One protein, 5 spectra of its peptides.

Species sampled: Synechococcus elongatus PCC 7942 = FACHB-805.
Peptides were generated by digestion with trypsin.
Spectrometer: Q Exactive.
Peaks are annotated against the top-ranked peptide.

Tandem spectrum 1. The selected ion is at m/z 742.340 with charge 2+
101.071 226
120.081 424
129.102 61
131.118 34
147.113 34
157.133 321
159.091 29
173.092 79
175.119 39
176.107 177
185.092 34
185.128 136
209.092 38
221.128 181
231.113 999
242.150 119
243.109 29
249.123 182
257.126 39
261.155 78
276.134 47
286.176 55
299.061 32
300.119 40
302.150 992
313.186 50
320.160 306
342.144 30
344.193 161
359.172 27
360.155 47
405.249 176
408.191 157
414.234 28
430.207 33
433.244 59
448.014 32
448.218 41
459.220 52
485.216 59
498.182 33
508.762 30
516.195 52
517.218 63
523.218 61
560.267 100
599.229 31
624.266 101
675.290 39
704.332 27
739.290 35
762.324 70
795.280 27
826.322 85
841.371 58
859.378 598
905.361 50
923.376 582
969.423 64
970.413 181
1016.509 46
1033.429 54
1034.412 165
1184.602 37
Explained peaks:
- y1, 147.113
- y3, 261.155
- y4, 408.191
- y5, 523.218
- y6, 624.266
- y7, 739.290
- y8, 826.322
- y9, 923.376
- b2, 249.123
- b3, 320.160
- b4, 433.244
- y1-H2O, 129.102
- y4-CH4SO, 344.193
- y5-CH4SO, 459.220
- y6-CH4SO, 560.267
- y7-CH4SO, 675.290
- y8-CH4SO, 762.324
- y9-CH4SO, 859.378
- y9-H2O, 905.361
- y10-H2O, 1033.429
- y10-NH3, 1034.412
- y10-H2O²⁺, 517.218
- b2-H2O, 231.113
- b3-H2O, 302.150
- a2, 221.128
- a4, 405.249
- int. AI-CO, 157.133
- int. TA, 173.092
- int. PS, 185.092
- int. AI, 185.128
- int. IQ, 242.150
- int. TAI, 286.176
- int. PSD, 300.119
- int. AIQ, 313.186
- int. TAIQ, 414.234
- int. PSDTD, 516.195
- Q immonium, 101.071
- F immonium, 120.081
Interpretation: FTAIQPSDTDM[Oxidation]GGK
Certainty: 0.99

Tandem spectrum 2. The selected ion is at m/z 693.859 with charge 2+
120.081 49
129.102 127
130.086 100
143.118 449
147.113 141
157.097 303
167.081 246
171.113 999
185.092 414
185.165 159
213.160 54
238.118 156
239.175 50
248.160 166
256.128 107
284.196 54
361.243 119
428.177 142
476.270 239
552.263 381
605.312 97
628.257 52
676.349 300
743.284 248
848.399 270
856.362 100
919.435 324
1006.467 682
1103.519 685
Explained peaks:
- y1, 147.113
- y2, 248.160
- y3, 361.243
- y4, 476.270
- y5, 605.312
- y6, 676.349
- y8, 848.399
- y9, 919.435
- y10, 1006.467
- y11, 1103.519
- y11²⁺, 552.263
- b2, 171.113
- b3, 284.196
- y1-H2O, 129.102
- y1-NH3, 130.086
- a2, 143.118
- int. PS-CO, 157.097
- int. PS-H2O, 167.081
- int. PS, 185.092
- int. PSA-H2O, 238.118
- int. PSA, 256.128
- int. PSAGD, 428.177
Interpretation: VAIPSAGDAEDLTK
Certainty: 0.99

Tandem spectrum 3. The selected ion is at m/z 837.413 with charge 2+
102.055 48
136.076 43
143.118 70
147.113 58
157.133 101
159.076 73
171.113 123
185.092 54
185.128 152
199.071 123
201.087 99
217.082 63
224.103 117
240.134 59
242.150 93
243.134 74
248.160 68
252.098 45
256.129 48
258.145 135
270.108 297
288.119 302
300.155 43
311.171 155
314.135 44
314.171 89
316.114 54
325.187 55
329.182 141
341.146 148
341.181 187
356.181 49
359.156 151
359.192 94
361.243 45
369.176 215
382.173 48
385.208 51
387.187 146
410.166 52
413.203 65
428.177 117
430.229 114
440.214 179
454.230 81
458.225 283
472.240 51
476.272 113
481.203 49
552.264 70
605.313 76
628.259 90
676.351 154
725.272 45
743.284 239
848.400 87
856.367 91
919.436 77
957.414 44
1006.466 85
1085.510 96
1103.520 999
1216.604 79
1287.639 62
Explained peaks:
- y1, 147.113
- y2, 248.160
- y3, 361.243
- y4, 476.272
- y5, 605.313
- y6, 676.351
- y8, 848.400
- y9, 919.436
- y10, 1006.466
- y11, 1103.520
- y11²⁺, 552.264
- y12, 1216.604
- y13, 1287.639
- b2, 217.082
- b3, 288.119
- b4, 387.187
- b5, 458.225
- y11-H2O, 1085.510
- b2-H2O, 199.071
- b3-H2O, 270.108
- b4-H2O, 369.176
- b5-H2O, 440.214
- a1, 102.055
- a4, 359.192
- a5, 430.229
- int. AV-CO, 143.118
- int. AI-CO, 157.133
- int. SA, 159.076
- int. AV, 171.113
- int. PS, 185.092
- int. AI, 185.128
- int. AE, 201.087
- int. SAV-H2O, 240.134
- int. AVA, 242.150
- int. PSA, 256.129
- int. SAV, 258.145
- int. DAE, 316.114
- int. SAVA, 329.182
- int. PSAGD, 428.177
Interpretation: ESAVAIPSAGDAEDLTK
Certainty: 0.99

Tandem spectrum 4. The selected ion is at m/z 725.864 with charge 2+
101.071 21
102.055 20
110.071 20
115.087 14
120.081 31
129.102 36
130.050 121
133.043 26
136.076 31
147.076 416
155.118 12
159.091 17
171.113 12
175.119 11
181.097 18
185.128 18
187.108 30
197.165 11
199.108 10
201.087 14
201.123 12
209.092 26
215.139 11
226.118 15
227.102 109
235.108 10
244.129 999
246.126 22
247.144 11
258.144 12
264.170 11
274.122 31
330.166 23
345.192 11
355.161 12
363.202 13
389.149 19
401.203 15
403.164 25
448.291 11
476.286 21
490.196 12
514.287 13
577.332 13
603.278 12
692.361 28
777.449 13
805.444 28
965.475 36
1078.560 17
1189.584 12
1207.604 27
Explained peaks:
- y1, 147.076
- y2, 244.129
- b3, 363.202
- b4, 476.286
- b5, 577.332
- b6, 692.361
- b7, 805.444
- b8, 965.475
- b9, 1078.560
- b10, 1207.604
- y1-NH3, 130.050
- y2-H2O, 226.118
- y2-NH3, 227.102
- y3-H2O, 355.161
- b3-H2O, 345.192
- b10-H2O, 1189.584
- a2, 264.170
- a4, 448.291
- a7, 777.449
- int. AL, 185.128
- int. LT, 215.139
- int. YA, 235.108
- int. LC[Carbamidomethyl]-CO, 246.126
- int. LC[Carbamidomethyl], 274.122
- int. LTD, 330.166
- int. DLC[Carbamidomethyl], 389.149
- int. ALTD, 401.203
- int. C[Carbamidomethyl]LE, 403.164
- int. TDLC[Carbamidomethyl], 490.196
- Q immonium, 101.071
- E immonium, 102.055
- C(cam) immonium, 133.043
- Y immonium, 136.076
Interpretation: KYALTDLC[Carbamidomethyl]LEPQ
Certainty: 0.99

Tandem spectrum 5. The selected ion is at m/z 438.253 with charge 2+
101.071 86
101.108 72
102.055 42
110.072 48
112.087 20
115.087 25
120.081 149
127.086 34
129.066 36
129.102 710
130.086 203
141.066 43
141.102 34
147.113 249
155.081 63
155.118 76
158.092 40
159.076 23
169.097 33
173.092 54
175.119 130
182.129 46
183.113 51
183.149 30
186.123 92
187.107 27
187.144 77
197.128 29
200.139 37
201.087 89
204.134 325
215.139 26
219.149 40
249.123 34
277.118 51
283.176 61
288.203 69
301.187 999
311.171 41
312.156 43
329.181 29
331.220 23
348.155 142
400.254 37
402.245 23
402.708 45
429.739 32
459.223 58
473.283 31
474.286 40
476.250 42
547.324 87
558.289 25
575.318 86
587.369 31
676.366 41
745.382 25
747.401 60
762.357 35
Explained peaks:
- y1, 147.113
- y2, 204.134
- y3, 301.187
- y4, 400.254
- y5, 547.324
- y6, 676.366
- y7, 747.401
- b2, 200.139
- b3, 329.181
- b4, 476.250
- b5, 575.318
- y1-H2O, 129.102
- y1-NH3, 130.086
- y2-H2O, 186.123
- y2-NH3, 187.107
- y3-H2O, 283.176
- b2-H2O, 182.129
- b2-NH3, 183.113
- b3-H2O, 311.171
- b3-NH3, 312.156
- b4-NH3, 459.223
- b5-NH3, 558.289
- a1, 101.108
- precursor-NH3²⁺, 429.739
- int. PG-CO, 127.086
- int. PG, 155.081
- int. AE-CO, 173.092
- int. VP, 197.128
- int. AE, 201.087
- int. EF-CO, 249.123
- int. EF, 277.118
- int. AEF, 348.155
- E immonium, 102.055
- F immonium, 120.081
Interpretation: KAEFVPGK
Certainty: 0.99

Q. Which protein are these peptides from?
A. Photosystem II extrinsic protein O (psbO, P11472).

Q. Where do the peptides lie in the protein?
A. KYALTDLCLEPQ (65-76), KAEFVPGK (90-97), ESAVAIPSAGDAEDLTK (197-213), VAIPSAGDAEDLTK (200-213), FTAIQPSDTDMGGK (244-257).

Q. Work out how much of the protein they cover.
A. 51 of 277 residues (18%).